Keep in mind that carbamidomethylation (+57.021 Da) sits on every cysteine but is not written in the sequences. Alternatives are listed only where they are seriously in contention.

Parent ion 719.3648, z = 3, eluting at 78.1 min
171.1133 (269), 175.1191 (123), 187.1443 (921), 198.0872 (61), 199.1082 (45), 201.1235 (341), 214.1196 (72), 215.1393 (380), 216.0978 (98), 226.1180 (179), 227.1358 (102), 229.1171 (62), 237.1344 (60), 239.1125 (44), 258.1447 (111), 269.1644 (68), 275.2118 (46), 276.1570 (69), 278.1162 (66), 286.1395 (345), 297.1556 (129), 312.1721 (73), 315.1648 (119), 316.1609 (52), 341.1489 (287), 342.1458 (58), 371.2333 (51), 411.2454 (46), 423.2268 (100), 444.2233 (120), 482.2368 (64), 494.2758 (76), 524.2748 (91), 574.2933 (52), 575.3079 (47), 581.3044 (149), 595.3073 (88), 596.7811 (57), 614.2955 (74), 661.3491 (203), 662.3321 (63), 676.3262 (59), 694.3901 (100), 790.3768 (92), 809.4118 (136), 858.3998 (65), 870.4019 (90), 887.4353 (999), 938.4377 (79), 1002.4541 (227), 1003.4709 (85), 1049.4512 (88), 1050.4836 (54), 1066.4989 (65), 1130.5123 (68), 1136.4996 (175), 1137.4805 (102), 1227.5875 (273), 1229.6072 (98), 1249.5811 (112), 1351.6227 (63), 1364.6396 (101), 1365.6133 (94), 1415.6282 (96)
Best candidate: TLVNTVLSM(ox)DKEDVATFEK
Probability: 99%
Modified residues: oxidation on M9
Formula: C93H154N22O34S
Monoisotopic mass: 2155.0719 Da
Precursor error: +0.3 ppm
Share of listed intensity explained: 25%
Source protein: PTS system mannose-specific EIIAB component (manL, A0A0H2UN99)
Residues: 283-301
Protein's organism: Streptococcus pneumoniae
Precursor neutral mass: 2155.073 Da
Stretches of unproven order: T1-L2, V3-L7, S8-K11, E18-K19
Fragment assignments: 187.1443 a2, 215.1393 b2, 258.1447 y2-H2O, 276.1570 y2, 423.2268 y3, 524.2748 y4, 595.3073 y5, 694.3901 y6, 809.4118 y7, 938.4377 y8, 1415.6282 y12
Likely interfering peptide: GLDISGVTHVYNYDIPQDPESYVHR (4+), giving 171.1133 b2, 175.1191 y1, 286.1395 b3, 411.2454 y3, 661.3491 y5, 1227.5875 y10

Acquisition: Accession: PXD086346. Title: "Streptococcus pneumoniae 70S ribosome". The origin of the sample is Streptococcus pneumoniae TIGR4. The study checks for ribosomal protein bL27 and its N-terminal processing in purified 70S ribosomes of Streptococcus pneumoniae. Ribosomes from wild-type TIGR4 are compared with those from a TIGR4 mutant lacking the Prp protease, one run each. Recorded for this sample: strain: TIGR4; material: purified 70S ribosome; extract: in-gel trypsin digest, three gel slices. The proteins underwent trypsin digestion. MS/MS acquired on Q Exactive HF.